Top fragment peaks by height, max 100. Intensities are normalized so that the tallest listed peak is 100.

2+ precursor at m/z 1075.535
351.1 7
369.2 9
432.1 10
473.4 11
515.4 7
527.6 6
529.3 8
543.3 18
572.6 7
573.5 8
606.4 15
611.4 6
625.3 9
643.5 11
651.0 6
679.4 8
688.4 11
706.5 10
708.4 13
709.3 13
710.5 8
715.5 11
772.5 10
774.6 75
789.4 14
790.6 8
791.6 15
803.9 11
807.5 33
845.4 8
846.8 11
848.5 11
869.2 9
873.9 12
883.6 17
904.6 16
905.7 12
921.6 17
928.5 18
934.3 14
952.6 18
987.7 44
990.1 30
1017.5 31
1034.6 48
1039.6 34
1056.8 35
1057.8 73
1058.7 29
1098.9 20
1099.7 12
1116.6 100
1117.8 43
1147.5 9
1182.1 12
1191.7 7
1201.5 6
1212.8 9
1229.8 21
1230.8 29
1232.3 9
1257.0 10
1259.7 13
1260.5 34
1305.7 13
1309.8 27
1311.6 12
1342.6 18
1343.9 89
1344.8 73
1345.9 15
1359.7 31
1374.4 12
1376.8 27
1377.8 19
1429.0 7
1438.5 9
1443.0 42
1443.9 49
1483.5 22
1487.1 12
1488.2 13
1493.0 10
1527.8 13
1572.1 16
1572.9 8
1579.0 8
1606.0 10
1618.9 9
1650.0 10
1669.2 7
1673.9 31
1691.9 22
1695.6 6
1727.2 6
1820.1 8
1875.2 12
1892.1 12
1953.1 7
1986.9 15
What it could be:
#1 NSEFTEVNIENVDSLGAALK: confident, 99%
Formula: C92H148N24O35
Bonds covered: 10 of 19
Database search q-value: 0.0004
Neutral mass: 2149.055 Da
Residues whose order the peaks leave open: N1-E3, F4-T5, N11-V12, D13-S14, G16-K20
Ions assigned:
1116.6: y11+
1343.9: y13+
774.6: y8+
1344.8: y13+ iso1
1034.6: b9+
987.7: y10+
1117.8: y11+ iso1
1443.0: y14+
807.5: b7+
1673.9: b15-H2O+
1017.5: b9-NH3+
1376.8: b12+
1691.9: b15+
1229.8: y12+
1377.8: b12+ iso1
921.6: b8+
904.6: b8-NH3+
1572.1: y15+
708.4: b6+
1259.7: b11-H2O+
905.7: b8-NH3+ iso1
1212.8: y12-NH3+
1572.9: y15+ iso1
1820.1: y17+
1579.0: b14+
572.6: y6+

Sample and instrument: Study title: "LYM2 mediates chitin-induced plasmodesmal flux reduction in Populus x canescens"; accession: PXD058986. The origin of the sample is Populus tremula x Populus alba. Experimental condition: strain: INRA 717-1B4; material: leaf; extract: chitin bead affinity pull-down, SDS-PAGE gel slice in-gel tryptic digest. Digest: trypsin. Note that the instrument was LTQ Orbitrap Velos. Expect fragment mass errors of up to 0.5 m/z.